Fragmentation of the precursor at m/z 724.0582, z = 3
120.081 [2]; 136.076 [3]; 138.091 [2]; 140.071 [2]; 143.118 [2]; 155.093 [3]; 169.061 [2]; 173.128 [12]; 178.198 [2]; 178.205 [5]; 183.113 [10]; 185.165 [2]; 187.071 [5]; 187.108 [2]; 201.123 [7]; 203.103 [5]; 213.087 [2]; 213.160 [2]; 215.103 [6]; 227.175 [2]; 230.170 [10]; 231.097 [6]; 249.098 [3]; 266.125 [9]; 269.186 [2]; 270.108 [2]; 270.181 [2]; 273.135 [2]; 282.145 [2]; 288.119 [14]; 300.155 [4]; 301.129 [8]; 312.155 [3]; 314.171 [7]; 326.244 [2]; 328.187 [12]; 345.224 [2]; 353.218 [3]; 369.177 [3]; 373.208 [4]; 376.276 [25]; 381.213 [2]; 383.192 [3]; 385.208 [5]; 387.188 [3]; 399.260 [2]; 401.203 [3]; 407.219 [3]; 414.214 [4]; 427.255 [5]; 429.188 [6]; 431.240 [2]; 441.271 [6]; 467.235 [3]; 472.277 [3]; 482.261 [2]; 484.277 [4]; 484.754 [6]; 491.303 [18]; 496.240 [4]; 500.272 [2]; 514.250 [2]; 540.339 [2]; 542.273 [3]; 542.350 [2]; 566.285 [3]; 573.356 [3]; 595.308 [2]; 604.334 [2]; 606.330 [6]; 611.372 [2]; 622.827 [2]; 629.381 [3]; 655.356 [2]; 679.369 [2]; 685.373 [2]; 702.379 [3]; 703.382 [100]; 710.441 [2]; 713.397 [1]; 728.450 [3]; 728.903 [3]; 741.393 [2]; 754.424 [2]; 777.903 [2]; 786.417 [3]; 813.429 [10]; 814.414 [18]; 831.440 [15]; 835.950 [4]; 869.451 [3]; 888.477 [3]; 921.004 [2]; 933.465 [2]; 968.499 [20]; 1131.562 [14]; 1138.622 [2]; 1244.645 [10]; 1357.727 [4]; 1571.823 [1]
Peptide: VTEGLVDVILYHQPDDK(tmt)
Confidence: 0.99
Modified residues: a TMT 6/10/11-plex tag on K17
Calculated mass: 2169.1520 Da
Precursor mass error: +0.3 ppm
Explained intensity: 83%
Cleavages seen: 15 of 16
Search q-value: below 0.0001
Source protein: Heterogeneous nuclear ribonucleoprotein Q (Hnrnpr, Q8VHM5)
Organism: Mus musculus
Peak labels: 136.08 is Imm-Y | 169.06 is int EG-H2O | 173.13 is a2 | 183.11 is b2-H2O | 185.17 is int LV-CO | 187.07 is int EG | 187.11 is int VD-CO | 201.12 is b2 | 203.10 is int TE-CO | 213.09 is int PD | 213.16 is int LV | 215.10 is int VD | 227.18 is int IL | 230.17 is whole tag | 231.10 is int TE | 266.13 is int HQ | 270.11 is int TEG-H2O | 270.18 is int GLV | 273.14 is int YH-CO | 282.15 is int EGL-H2O | 288.12 is int TEG | 300.16 is int EGL | 301.13 is int YH | 312.16 is b3-H2O | 314.17 is int VDV | 326.24 is int VIL | 328.19 is int LVD | 369.18 is b4-H2O | 376.28 is y1 | 385.21 is int GLVD | 387.19 is b4 | 401.20 is int TEGL | 407.22 is y5-H2O(2+) | 414.21 is int LYH | 427.26 is int LVDV | 429.19 is int YHQ | 441.27 is int DVIL | 472.28 is a5 | 482.26 is b5-H2O | 484.75 is y6(2+) | 491.30 is y2 | 500.27 is b5 | 542.27 is int LYHQ | 566.29 is y7(2+) | 606.33 is y3 | 622.83 is y8(2+) | 679.37 is y9(2+) | 685.37 is y4-H2O | 703.38 is y4 | 728.90 is y10(2+) | 777.90 is y11-NH3(2+) | 786.42 is y11(2+) | 813.43 is b8 | 814.41 is y5-NH3 | 831.44 is y5 | 835.95 is y12(2+) | 921.00 is y14(2+) | 968.50 is y6 | 1131.56 is y7 | 1244.65 is y8 | 1357.73 is y9 | 1571.82 is y11

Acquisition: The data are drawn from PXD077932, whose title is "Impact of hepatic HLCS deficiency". The material is from Mus musculus. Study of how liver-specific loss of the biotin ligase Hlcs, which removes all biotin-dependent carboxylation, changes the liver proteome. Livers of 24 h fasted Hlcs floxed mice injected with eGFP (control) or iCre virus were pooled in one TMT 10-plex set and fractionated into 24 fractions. Sample conditions: run type: fraction series; material: liver; genotype: Hlcs floxed; time: 24 h fasted; tmt mix: eGFP-injected control and iCre-injected Hlcs liver knockout; fraction: 14. The proteins underwent trypsin digestion. MS/MS on Orbitrap Fusion Lumos, fragmentation by HCD.